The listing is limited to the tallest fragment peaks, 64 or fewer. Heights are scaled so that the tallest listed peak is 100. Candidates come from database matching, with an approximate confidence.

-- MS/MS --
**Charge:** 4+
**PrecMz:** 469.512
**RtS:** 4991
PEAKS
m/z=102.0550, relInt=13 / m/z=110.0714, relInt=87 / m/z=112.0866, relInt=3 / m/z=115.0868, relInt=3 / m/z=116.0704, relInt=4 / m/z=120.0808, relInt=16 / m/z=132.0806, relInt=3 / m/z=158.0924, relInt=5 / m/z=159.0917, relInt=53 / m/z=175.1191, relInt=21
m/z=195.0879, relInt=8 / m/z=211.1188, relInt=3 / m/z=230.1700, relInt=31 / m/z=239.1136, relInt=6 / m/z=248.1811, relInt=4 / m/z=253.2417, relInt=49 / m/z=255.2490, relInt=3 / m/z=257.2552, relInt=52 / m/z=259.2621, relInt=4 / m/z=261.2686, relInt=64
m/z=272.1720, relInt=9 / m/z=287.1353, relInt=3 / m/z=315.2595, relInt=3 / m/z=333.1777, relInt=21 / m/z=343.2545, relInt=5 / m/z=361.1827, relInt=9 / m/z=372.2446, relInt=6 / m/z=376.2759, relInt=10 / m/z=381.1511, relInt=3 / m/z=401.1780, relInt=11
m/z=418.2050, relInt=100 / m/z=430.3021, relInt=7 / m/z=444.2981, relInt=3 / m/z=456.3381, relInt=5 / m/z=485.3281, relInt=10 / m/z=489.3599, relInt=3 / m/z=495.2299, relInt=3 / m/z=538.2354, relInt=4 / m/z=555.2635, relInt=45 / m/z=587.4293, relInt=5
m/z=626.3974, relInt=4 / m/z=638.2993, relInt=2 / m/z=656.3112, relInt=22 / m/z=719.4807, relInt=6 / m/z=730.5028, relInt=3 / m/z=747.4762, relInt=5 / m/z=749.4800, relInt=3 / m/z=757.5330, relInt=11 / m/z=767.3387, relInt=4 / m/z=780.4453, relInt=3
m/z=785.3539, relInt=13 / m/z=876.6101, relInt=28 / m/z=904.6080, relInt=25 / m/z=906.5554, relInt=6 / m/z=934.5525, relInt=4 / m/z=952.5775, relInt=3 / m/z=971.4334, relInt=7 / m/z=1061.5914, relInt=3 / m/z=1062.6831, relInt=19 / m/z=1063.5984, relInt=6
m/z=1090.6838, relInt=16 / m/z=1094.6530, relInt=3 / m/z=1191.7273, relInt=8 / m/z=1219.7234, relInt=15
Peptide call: [TMT6plex]-K[TMT6plex]IGFWETHGGER
Assignment confidence: 99%
Molecular formula: C80[13C]8H133N21[15N]2O22
Theoretical neutral mass: 1874.0205 Da
Intensity explained: 65%
Backbone bonds with an ion: 9 of 11
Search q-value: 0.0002
Precursor neutral mass: 1874.019 Da
Stretches of unproven order: I2-G3, G10-E11
Ion assignments: y1 (175.1191); y3 (361.1827); y4 (418.2050); y5 (555.2635); y6 (656.3112); y7 (785.3539); y8 (971.4334); b1 (587.4293); b3 (757.5330); b4 (904.6080); b5 (1090.6838); b6 (1219.7234); y1-NH3 (158.0924); y2-NH3 (287.1353); y4-NH3 (401.1780); y5-NH3 (538.2354); y6-H2O (638.2993); y7-H2O (767.3387); a4 (876.6101); a5 (1062.6831); a6 (1191.7273); internal HG (195.0879); internal TH-CO (211.1188); internal TH (239.1136); internal HGGE (381.1511); imm E (102.0550); imm H (110.0714); imm R-NH3 (112.0866); imm F (120.0808); imm W (159.0917); whole tag (230.1700)

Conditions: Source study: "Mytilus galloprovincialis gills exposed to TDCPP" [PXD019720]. The sample comes from Mytilus galloprovincialis. Experimental condition: run type: fraction series; material: gills; mixed conditions: control, solvent control (acetone) and TDCPP 10 µg/L at 7 and 28 days; extract: high pH reversed-phase peptide fraction; fraction: fraction 7. The protease used was trypsin. The mass spectrometer was LTQ Orbitrap Elite.